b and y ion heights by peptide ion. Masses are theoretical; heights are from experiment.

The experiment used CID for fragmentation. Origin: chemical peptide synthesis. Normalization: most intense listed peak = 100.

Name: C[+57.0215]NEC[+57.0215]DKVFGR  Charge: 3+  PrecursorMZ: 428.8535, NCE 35
175.119 [5.0][y1] 190.108 [5.0][y3²⁺] 232.140 [20.0][y2] 239.642 [12.0][y4²⁺] 275.081 [12.0][b2] 303.690 [23.0][y5²⁺]
361.203 [9.0][y6²⁺] 379.209 [100.0][y3] 404.123 [13.0][b3] 441.219 [42.0][y7²⁺] 453.676 [7.0][b7²⁺] 478.277 [32.0][y4]
505.740 [46.0][y8²⁺] 527.210 [3.0][b8²⁺] 555.721 [4.0][b9²⁺] 562.761 [46.0][y9²⁺] 564.154 [12.0][b4] 606.372 [2.0][y5]
679.181 [11.0][b5] 807.276 [7.0][b6]

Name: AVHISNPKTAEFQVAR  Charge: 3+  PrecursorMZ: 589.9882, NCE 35
175.119 [4.2][y1] 246.156 [12.5][y2] 308.172 [41.7][b3] 310.679 [4.2][y5²⁺] 345.224 [22.9][y3] 375.201 [4.2][y6²⁺]
410.719 [6.2][y7²⁺] 421.256 [25.0][b4] 424.243 [29.2][b8²⁺] 461.243 [12.5][y8²⁺] 473.283 [41.7][y4] 474.767 [16.7][b9²⁺]
508.288 [77.1][b5] 510.285 [100.0][b10²⁺] 525.291 [14.6][y9²⁺] 574.807 [41.7][b11²⁺] 620.352 [89.6][y5] 622.331 [35.4][b6]
630.838 [47.9][y11²⁺] 648.341 [16.7][b12²⁺] 674.354 [58.3][y12²⁺] 712.370 [12.5][b13²⁺] 719.383 [6.2][b7] 730.896 [37.5][y13²⁺]
749.394 [77.1][y6] 761.904 [29.2][b14²⁺] 797.423 [18.8][b15²⁺] 799.426 [25.0][y14²⁺] 820.431 [47.9][y7] 847.478 [10.4][b8]
921.479 [37.5][y8] 1019.563 [2.1][b10] 1148.606 [2.1][b11]

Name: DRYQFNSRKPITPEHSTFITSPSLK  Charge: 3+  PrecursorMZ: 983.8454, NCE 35
347.229 [8.0][y3] 444.282 [64.0][y4] 531.314 [24.0][y5] 534.255 [16.0][b8²⁺] 540.800 [4.0][y10²⁺] 563.257 [4.0][b4]
598.302 [12.0][b9²⁺] 609.330 [4.0][y11²⁺] 632.361 [44.0][y6] 703.370 [28.0][b11²⁺] 710.326 [8.0][b5] 722.378 [8.0][y13²⁺]
745.445 [36.0][y7] 753.894 [16.0][b12²⁺] 772.901 [16.0][y14²⁺] 802.421 [16.0][b13²⁺] 824.369 [56.0][b6] 829.443 [4.0][y15²⁺]
866.942 [92.0][b14²⁺] 877.970 [20.0][y16²⁺] 892.514 [24.0][y8] 911.401 [44.0][b7] 935.471 [76.0][b15²⁺] 942.017 [24.0][y17²⁺]
993.562 [8.0][y9] 1020.068 [16.0][y18²⁺] 1029.511 [8.0][b17²⁺] 1063.584 [8.0][y19²⁺] 1067.502 [16.0][b8] 1080.594 [32.0][y10]
1103.045 [36.0][b18²⁺] 1159.587 [100.0][b19²⁺] 1194.140 [12.0][y21²⁺] 1195.597 [12.0][b9] 1210.111 [40.0][b20²⁺] 1217.652 [52.0][y11]
1253.627 [52.0][b21²⁺] 1258.169 [4.0][y22²⁺] 1339.700 [36.0][y23²⁺] 1345.670 [20.0][b23²⁺] 1346.695 [12.0][y12] 1402.212 [44.0][b24²⁺]
1405.734 [4.0][b11] 1443.748 [36.0][y13] 1544.796 [12.0][y14] 1754.932 [8.0][y16]